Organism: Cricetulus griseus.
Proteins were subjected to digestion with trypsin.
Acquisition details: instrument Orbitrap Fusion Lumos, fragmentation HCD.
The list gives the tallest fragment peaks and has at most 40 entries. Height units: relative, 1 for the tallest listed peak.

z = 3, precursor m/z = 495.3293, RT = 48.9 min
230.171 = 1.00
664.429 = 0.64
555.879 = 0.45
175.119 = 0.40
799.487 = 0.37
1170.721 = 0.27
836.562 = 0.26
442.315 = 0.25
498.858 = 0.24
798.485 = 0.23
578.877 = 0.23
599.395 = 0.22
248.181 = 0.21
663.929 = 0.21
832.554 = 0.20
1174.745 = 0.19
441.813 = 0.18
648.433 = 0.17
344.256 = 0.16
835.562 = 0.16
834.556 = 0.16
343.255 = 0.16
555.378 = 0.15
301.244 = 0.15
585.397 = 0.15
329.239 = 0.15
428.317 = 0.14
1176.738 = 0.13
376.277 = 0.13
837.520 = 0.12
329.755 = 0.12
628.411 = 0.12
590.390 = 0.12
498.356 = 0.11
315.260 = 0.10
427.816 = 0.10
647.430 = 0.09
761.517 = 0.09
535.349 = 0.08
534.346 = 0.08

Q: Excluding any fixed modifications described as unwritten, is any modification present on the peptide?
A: Yep: a TMT 6/10/11-plex tag on the N-terminus and a TMT 6/10/11-plex tag on K2.

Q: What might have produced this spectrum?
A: [+229.1629]-VK[+229.1629]PVLNSIR
How sure: 0.99

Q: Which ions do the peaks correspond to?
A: 175.119 -> y1+, 230.171 -> cleaved tag, 301.244 -> a1+, 329.239 -> b1+, 441.813 -> b4++, 498.356 -> b5++, 555.378 -> b6++, 798.485 -> y7+